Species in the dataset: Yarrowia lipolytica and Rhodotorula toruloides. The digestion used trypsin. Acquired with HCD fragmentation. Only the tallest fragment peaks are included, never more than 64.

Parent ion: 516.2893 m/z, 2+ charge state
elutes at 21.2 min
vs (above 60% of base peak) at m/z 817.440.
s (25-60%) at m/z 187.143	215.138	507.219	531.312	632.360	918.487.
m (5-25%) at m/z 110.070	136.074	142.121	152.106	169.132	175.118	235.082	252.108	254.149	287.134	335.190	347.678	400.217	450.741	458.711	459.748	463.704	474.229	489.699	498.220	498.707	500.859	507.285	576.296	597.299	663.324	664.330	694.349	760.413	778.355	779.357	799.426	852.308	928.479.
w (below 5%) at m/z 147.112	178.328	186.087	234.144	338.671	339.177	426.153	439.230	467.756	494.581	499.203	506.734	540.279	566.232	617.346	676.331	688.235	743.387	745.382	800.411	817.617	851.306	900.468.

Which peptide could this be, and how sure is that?
LTGQTPVTSK
Estimated confidence: firm
Other possibilities: none in contention

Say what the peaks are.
{"147.112": "y1", "186.087": "internal GQ", "187.143": "a2", "215.138": "b2", "234.144": "y2", "254.149": "b3-H2O", "287.134": "internal TGQ", "335.190": "y3", "400.217": "b4", "450.741": "y9-H2O^2", "459.748": "y9^2", "507.285": "p-H2O^2", "531.312": "y5", "632.360": "y6", "743.387": "y7-NH3", "760.413": "y7", "799.426": "y8-H2O", "800.411": "y8-NH3", "817.440": "y8", "900.468": "y9-H2O", "918.487": "y9"}

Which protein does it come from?
60S ribosomal protein l11 (Rt10032_c01g0528, A0A511K839, Rhodotorula toruloides), residues 43 to 52; it is shared, with other genes numbering 3.

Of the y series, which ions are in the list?
y1, y2, y3, y5, y6, y7, y8 and y9.

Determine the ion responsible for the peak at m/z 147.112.
The ion y1 accounts for m/z 147.112: the last residue (K), charge 1+.